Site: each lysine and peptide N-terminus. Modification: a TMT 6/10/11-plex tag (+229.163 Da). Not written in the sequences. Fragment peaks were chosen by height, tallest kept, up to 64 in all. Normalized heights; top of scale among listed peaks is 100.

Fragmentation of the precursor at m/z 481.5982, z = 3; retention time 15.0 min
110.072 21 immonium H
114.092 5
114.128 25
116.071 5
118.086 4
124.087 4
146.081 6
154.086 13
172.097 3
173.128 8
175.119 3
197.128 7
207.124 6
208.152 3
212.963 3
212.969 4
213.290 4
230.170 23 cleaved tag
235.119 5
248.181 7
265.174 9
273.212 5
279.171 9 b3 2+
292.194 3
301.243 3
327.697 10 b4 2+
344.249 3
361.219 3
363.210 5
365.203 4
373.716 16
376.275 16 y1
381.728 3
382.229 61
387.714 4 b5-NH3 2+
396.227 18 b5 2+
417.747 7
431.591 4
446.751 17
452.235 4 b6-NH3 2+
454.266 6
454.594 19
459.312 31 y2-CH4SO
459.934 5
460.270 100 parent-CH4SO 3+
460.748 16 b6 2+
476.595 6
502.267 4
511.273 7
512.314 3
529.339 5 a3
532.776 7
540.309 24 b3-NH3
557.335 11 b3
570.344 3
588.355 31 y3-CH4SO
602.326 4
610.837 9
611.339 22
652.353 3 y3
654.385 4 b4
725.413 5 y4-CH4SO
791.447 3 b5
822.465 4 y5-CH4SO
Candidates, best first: {"RGNPHEM(ox)K": "very strong"}
Formula: C55[13C]8H105N17[15N]2O17S
Error: -9.5 ppm
Matched intensity: 49%
Backbone bonds with an ion: 5 of 7
Precursor neutral mass: 1441.773 Da

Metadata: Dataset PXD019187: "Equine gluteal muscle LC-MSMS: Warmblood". The sample originates from Equus caballus. The study asks which molecular changes drive myofibrillar myopathy (MFM) in Warmblood horses. Gluteus medius biopsies from 5 MFM and 4 control Warmblood horses were profiled by TMT10 quantitative proteomics alongside a separate mRNA-seq dataset. The digesting enzyme was trypsin. These spectra were measured on Q Exactive HF.